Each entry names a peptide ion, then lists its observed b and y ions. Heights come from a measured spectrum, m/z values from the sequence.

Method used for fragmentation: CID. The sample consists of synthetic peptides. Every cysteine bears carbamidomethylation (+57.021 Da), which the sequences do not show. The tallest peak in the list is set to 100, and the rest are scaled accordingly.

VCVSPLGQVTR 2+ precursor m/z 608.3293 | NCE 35
175.119 1 y1+
260.106 39 b2+
276.167 5 y2+
337.203 1 y6++
359.175 26 b3+
375.235 7 y3+
385.730 1 y7++
429.246 4 y8++
446.207 27 b4+
478.780 1 y9++
503.294 4 y4+
543.260 2 b5+
558.795 19 y10++
560.315 13 y5+
656.344 7 b6+
673.399 2 y6+
713.365 3 b7+
770.452 88 y7+
841.424 5 b8+
857.484 100 y8+
940.492 7 b9+
956.552 91 y9+
1041.540 5 b10+
1116.583 1 y10+

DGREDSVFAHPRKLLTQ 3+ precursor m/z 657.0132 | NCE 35
248.124 13 y2+
287.117 1 b5++
329.157 3 b3+
361.208 1 y3+
380.167 1 b7++
428.274 12 y7++
453.701 4 b8++
458.199 7 b4+
474.292 2 y4+
489.220 6 b9++
496.804 9 y8++
532.322 9 y9++
557.749 36 b10++
573.226 30 b5+
602.387 38 y5+
605.856 8 y10++
606.276 14 b11++
660.258 3 b6+
684.326 10 b12++
698.907 40 y12++
748.374 21 b13++
756.420 16 y13++
758.488 5 y6+
759.327 28 b7+
804.916 26 b14++
820.941 13 y14++
855.541 100 y7+
861.458 86 b15++
898.992 2 y15++
906.395 21 b8+
911.982 53 b16++
927.503 3 y16++
977.432 64 b9+
992.600 12 y8+
1063.637 4 y9+
1114.491 9 b10+
1210.705 1 y10+
1367.645 1 b12+
1396.806 1 y12+

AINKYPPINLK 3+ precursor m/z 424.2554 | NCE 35
147.113 1 y1+
185.128 7 b2+
214.137 1 b4++
244.166 1 y4++
260.197 1 y2+
292.692 1 y5++
295.668 4 b5++
299.171 1 b3+
341.218 28 y6++
344.195 15 b6++
374.240 1 y3+
392.721 3 b7++
427.266 2 b4+
449.263 1 b8++
486.797 1 y8++
487.324 4 y4+
506.285 1 b9++
543.819 100 y9++
562.827 1 b10++
584.377 34 y5+
590.330 17 b5+
600.361 3 y10++
681.429 9 y6+
687.382 1 b6+
844.493 1 y7+
897.519 1 b8+
1011.562 1 b9+

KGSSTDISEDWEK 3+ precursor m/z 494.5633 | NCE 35
147.113 4 y1+
180.598 1 b4++
186.124 2 b2+
231.121 4 b5++
273.156 2 b3+
276.155 8 y2+
288.635 20 b6++
289.134 3 y4++
345.177 33 b7++
353.656 20 y5++
360.188 6 b4+
388.693 65 b8++
397.172 94 y6++
453.714 36 y7++
461.235 8 b5+
462.235 16 y3+
510.728 10 b10++
511.227 5 y8++
561.751 9 y9++
576.262 82 b6+
577.262 67 y4+
603.767 12 b11++
648.783 100 y11++
668.289 30 b12++
677.294 8 y12++
689.346 67 b7+
706.304 51 y5+
776.378 18 b8+
793.336 98 y6+
905.421 1 b9+
906.420 2 y7+
1021.447 1 y8+
1206.527 1 b11+
1209.527 1 y10+

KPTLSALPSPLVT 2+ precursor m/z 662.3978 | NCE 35
219.134 2 y2+
226.155 1 b2+
327.203 1 b3+
332.218 1 y3+
356.224 1 b7++
404.750 1 b8++
429.271 9 y4+
440.287 3 b4+
448.266 1 b9++
496.792 3 b10++
516.303 1 y5+
527.319 2 b5+
553.334 15 b11++
598.356 15 b6+
602.869 100 b12++
613.356 23 y6+
711.440 44 b7+
726.440 5 y7+
797.477 1 y8+
808.493 1 b8+
884.509 2 y9+
895.525 16 b9+
992.578 1 b10+
997.593 1 y10+
1098.641 1 y11+
1105.662 16 b11+
1195.693 1 y12+
1204.730 1 b12+

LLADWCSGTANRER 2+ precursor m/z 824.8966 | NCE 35
298.213 1 b3+
304.162 3 y2+
402.210 1 y7++
413.239 1 b4+
445.726 1 y8++
460.263 1 y3+
525.741 1 y9++
574.306 1 y4+
599.319 1 b5+
618.781 100 y10++
645.343 1 y5+
673.320 1 b12++
676.294 3 y11++
711.813 2 y12++
746.390 1 y6+
759.349 1 b6+
768.355 2 y13++
803.412 4 y7+
846.381 1 b7+
890.444 2 y8+
903.403 1 b8+
1004.451 1 b9+
1050.474 1 y9+
1075.488 1 b10+
1189.531 1 b11+
1236.554 1 y10+
1345.632 3 b12+
1351.581 1 y11+
1422.618 1 y12+
1474.674 5 b13+